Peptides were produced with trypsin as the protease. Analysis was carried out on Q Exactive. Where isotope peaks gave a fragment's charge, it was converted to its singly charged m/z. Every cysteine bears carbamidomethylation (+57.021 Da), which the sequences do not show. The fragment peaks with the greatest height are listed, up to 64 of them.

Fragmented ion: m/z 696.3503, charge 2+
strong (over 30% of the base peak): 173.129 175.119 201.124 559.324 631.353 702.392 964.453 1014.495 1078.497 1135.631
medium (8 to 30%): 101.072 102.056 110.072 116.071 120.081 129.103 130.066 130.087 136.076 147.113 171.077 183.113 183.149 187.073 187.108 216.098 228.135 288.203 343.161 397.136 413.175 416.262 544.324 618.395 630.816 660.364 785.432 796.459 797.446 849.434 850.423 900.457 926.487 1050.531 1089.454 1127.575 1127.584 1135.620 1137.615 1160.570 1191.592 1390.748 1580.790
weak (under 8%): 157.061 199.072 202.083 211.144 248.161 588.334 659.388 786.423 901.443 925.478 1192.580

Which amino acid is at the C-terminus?
Arginine [R].

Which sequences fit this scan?
* SILNDM(+15.99)ASQQLR (near certain, 99%)

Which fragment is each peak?
| m/z | ion |
|---|---|
| 175.119 | y1 |
| 288.203 | y2 |
| 416.262 | y3 |
| 544.324 | y4 |
| 631.353 | y5 |
| 702.392 | y6 |
| 849.434 | y7 |
| 964.453 | y8 |
| 1078.497 | y9 |
| 1191.592 | y10 |
| 201.124 | b2 |
| 785.432 | y7-CH4SO |
| 900.457 | y8-CH4SO |
| 1014.495 | y9-CH4SO |
| 1127.584 | y10-CH4SO |
| 183.113 | b2-H2O |
| 173.129 | a2 |
| 343.161 | LND internal |
| 101.072 | Imm-Q |

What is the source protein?
Retrotransposon hot spot (RHS) protein, putative retrotransposon hot spot protein 4 (RHS4), putative (TB927.1.120, Q8IFI8), residues 642 to 653.

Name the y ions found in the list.
y1, y2, y3, y4, y5, y6, y7, y8, y9 and y10.